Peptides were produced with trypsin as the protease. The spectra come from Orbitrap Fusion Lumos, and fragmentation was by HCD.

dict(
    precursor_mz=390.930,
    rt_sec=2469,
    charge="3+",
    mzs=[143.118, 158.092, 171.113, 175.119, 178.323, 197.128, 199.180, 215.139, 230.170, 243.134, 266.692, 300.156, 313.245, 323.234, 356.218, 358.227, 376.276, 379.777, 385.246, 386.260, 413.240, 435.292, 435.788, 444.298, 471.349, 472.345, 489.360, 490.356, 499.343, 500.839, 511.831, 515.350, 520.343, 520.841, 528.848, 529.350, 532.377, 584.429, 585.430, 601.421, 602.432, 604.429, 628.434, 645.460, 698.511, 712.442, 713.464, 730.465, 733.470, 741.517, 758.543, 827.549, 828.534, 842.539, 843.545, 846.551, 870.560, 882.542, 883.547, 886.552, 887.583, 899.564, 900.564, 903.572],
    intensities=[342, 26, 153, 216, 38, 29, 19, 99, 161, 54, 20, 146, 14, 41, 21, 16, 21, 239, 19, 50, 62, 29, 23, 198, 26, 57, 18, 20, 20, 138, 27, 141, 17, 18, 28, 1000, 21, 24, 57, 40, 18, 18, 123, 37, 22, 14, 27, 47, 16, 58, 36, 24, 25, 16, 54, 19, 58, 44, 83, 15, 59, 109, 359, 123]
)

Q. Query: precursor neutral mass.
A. Using (m/z − 1.00728) × 3, the mass is 1169.768 Da.

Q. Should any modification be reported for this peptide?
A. Yes: acetylation on the N-terminus and a TMT 6/10/11-plex tag on K8.

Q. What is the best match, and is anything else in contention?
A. [Acetyl]-GLLSILRK[TMT6plex] [highly likely]

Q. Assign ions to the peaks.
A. 230.170 = cleaved tag, 266.692 = y2²⁺, 323.234 = y3²⁺, 376.276 = y1, 379.777 = y4²⁺, 385.246 = a4, 413.240 = b4, 515.350 = y2-NH3, 532.377 = y2, 628.434 = y3-NH3, 645.460 = y3, 741.517 = y4-NH3, 758.543 = y4

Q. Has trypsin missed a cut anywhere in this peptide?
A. The count is 1, after R7.

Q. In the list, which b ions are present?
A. b4.

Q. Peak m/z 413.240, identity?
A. That's b4 at m/z 413.240, in other words the first 4 residues (GLLS), charge 1+.

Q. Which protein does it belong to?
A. ADP-ribosylation factor-like protein 3 (ARL3, P36405), residues 2 to 9.